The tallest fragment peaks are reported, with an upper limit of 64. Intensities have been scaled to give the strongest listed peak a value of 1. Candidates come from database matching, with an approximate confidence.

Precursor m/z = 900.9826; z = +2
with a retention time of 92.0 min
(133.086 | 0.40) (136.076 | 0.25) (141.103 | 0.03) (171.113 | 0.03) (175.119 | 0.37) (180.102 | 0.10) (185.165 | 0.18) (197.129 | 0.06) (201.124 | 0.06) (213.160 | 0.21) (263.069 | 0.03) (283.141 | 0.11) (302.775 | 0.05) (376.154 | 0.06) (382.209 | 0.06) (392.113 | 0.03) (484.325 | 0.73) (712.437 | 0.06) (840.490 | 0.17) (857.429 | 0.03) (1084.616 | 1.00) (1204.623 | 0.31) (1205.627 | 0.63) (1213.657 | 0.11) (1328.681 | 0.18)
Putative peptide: VLLM[+15.9949]DEPFGALDPLVR [confident, 99%]
Theoretical neutral mass: 1799.9492 Da | Mass error: +0.8 ppm | Matched intensity: 60% | Cleavages seen: 8 of 15 | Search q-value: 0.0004 | Observed mass: 1799.951 Da | Order taken from the database: V1-L2, L3-M4, P7-F8, G9-A10, L11-D12, P13-V15
Fragment matches:
175.12: y1
185.17: a2
213.16: b2
263.07: internal M[+15.9949]D
376.15: internal LM[+15.9949]D
392.11: internal M[+15.9949]DE
484.33: y4
712.44: y6
840.49: y8
1084.62: y10
1213.66: y11
1328.68: y12

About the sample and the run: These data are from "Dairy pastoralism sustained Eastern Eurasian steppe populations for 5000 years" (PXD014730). Experimental condition: organism: Homo sapiens (ancient); material: dental calculus; extract: demineralized, SP3 protein extraction. Digested with trypsin. Instrument for these spectra: Q Exactive.